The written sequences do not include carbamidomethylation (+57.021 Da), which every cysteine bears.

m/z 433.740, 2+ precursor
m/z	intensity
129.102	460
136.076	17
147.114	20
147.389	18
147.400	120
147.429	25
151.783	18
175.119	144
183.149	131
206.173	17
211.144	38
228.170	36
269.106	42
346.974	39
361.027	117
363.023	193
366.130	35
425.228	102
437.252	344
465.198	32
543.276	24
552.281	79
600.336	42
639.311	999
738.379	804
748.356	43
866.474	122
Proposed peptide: KVSDYVR (confidence 99%)
PTMs: none; Elemental formula: C38H63N11O12; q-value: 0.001; Precursor neutral mass: 865.465 Da
Ion assignments: {"136.076": "imm(Y)", "175.119": "y1", "211.144": "b2-17", "228.170": "b2", "366.130": "int SDY", "425.228": "parent-17(2+)", "437.252": "y3", "465.198": "int VSDY", "552.281": "y4", "639.311": "y5", "738.379": "y6", "866.474": "parent"}

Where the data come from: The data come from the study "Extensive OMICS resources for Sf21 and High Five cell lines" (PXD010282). Organisms in this study: Spodoptera frugiperda and Trichoplusia ni. Conditions of this sample: strain: High Five; material: cells; extract: tryptic peptides, high pH reversed-phase prefractionated; method: MaxQuant Andromeda peak list, HCD FTMS. Digestion of the proteins employed trypsin. Charge deconvolution was applied to those fragments whose charge was readable.